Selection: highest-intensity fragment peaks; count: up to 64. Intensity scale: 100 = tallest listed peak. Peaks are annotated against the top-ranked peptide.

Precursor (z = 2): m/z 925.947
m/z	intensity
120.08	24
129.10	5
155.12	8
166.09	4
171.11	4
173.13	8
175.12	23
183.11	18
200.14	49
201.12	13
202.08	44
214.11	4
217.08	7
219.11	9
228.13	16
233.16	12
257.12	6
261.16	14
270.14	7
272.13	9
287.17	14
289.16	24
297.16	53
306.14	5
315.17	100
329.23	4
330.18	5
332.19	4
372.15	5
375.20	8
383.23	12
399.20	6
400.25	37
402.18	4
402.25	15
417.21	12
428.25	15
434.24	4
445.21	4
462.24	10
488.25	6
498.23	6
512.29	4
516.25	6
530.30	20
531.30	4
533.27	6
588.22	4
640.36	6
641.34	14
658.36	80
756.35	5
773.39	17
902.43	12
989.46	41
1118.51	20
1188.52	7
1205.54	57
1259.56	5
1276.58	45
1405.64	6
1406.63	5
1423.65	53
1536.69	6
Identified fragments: 315.17 b3 | 658.36 y5 | 1205.54 y10 | 1423.65 y12 | 297.16 b3-H2O | 200.14 int(NI-CO) | 1276.58 y11 | 202.08 int(SN) | 989.46 y8 | 400.25 a4 | 289.16 y2 | 120.08 Imm-F | 175.12 y1 | 530.30 y4 | 1118.51 y9 | 183.11 b2-H2O | 773.39 y6 | 228.13 int(NI) | 428.25 b4 | 402.25 y3 | 641.34 y5-NH3 | 287.17 a3 | 261.16 int(IF) | 201.12 b2 | 233.16 int(IF-CO) | 902.43 y7 | 462.24 int(SNIF) | 272.13 y2-NH3 | 219.11 int(FA) | 375.20 int(NIF) | 173.13 a2 | 217.08 int(SE) | 1188.52 y10-NH3 | 1405.64 y12-H2O | 1406.63 y12-NH3 | 372.15 int(DQQ) | 306.14 int(FAS) | 332.19 int(IFA)
Match: ISNIFASESEDQQINR
Confidence in the match: high, 99%
Competing matches: none close
Modified residues: none
Calculated monoisotopic mass: 1849.8806 Da
Backbone bonds with an ion: 14 of 15
Protein: Type VI secretion system contractile sheath large subunit (PMI0748, B4ET60)
Species: Proteus mirabilis
Precursor neutral mass: 1849.879 Da

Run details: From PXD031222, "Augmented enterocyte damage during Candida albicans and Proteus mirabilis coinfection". Species listed for the study: Candida albicans and Proteus mirabilis HI4320. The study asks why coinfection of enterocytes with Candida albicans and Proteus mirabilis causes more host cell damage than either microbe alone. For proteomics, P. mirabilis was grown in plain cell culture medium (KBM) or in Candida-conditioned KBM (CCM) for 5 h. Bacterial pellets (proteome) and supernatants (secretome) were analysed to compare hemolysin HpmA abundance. Conditions of this sample: strain: HI4320; medium: KBM cell culture medium; treatment: none (unconditioned medium); time: 5 h. Enzyme: trypsin. MS instrument: Q Exactive HF.